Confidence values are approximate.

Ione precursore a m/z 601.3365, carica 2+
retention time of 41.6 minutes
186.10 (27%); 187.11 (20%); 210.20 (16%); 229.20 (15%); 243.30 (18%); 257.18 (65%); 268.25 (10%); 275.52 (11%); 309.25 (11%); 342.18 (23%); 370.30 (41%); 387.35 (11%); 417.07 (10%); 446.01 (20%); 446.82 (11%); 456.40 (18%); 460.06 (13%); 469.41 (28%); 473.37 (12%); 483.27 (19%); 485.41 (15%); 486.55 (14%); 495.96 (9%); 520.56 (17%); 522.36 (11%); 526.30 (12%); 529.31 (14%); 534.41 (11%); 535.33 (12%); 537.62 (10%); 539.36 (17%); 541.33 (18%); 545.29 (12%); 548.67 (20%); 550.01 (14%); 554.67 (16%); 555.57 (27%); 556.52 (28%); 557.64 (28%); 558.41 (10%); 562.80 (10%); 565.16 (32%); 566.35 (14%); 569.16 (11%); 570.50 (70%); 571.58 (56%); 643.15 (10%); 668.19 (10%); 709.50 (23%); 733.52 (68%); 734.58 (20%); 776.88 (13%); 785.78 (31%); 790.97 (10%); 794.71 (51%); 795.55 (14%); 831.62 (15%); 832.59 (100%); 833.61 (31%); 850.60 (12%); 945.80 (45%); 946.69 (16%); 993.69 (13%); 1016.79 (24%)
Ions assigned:
m/z 210.20: y2
m/z 309.25: y3
m/z 456.40: y4
m/z 570.50: y5
m/z 733.52: y6
m/z 832.59: y7
m/z 417.07: y7 2+
m/z 945.80: y8
m/z 473.37: y8 2+
m/z 1016.79: y9
m/z 186.10: b2
m/z 257.18: b3
m/z 370.30: b4
m/z 469.41: b5
m/z 229.20: a3
m/z 734.58: y6 isotope
m/z 833.61: y7 isotope
m/z 946.69: y8 isotope
Best hit: NAAIVYNFVGK[Label:13C(6)], 99%
Modifications: a heavy SILAC label on K11
Error: -1.2 ppm
Explained intensity: 44%
Bonds covered: 8 of 10
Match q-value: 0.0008
Residues the ladder does not order: N1-A2, G10-K11

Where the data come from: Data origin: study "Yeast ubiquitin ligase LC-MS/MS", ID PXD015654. Sample origin: Saccharomyces cerevisiae. Recorded for this sample: material: cells; medium: synthetic complete medium (SILAC light/heavy); time: early logarithmic phase. Digestion was done with trypsin. The peptide ions were fragmented by CID; the mass spectrometer was LTQ Orbitrap Velos. Fragments were measured at unit resolution, so match them within 0.5 m/z.